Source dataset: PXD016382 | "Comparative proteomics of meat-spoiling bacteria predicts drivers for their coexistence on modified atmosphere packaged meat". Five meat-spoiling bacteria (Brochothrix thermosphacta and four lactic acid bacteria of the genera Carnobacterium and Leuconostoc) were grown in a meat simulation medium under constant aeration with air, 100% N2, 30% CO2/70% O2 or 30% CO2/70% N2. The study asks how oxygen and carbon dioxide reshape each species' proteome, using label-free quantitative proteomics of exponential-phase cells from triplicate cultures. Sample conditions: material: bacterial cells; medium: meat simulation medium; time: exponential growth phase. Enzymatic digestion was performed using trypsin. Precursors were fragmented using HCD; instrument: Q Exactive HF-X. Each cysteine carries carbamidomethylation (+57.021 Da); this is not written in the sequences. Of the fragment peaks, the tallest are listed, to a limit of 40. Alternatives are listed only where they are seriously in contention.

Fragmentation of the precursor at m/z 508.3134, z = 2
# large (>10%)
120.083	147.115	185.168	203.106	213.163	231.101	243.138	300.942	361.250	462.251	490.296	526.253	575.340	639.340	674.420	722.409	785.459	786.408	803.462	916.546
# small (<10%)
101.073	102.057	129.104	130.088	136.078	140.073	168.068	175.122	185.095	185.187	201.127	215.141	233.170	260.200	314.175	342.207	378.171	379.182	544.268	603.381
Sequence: VLEAIETLK (99%)
Modifications: none; Chemical formula: C46H82N10O15; Precursor error: +15.9 ppm; Matched intensity: 54%; Organism: Brochothrix thermosphacta; Precursor neutral mass: 1014.612 Da; Residues the ladder does not order: none
Assignments: 102.06 is E immonium | 129.10 is y1-H2O | 130.09 is y1-NH3 | 147.12 is y1 | 185.17 is a2 | 213.16 is b2 | 215.14 is internal-TL | 243.14 is internal-LE | 260.20 is y2 | 314.18 is internal-LEA | 342.21 is b3 | 361.25 is y3 | 490.30 is y4 | 603.38 is y5 | 674.42 is y6 | 785.46 is y7-H2O | 803.46 is y7 | 916.55 is y8
Likely co-fragmented peptide: TEFLFM[Oxidation]GR, 2+, precursor 508.75. Ions: 175.12 is y1 | 231.10 is b2 | 378.17 is b3 | 379.18 is y3 | 526.25 is y4 | 639.34 is y5 | 786.41 is y6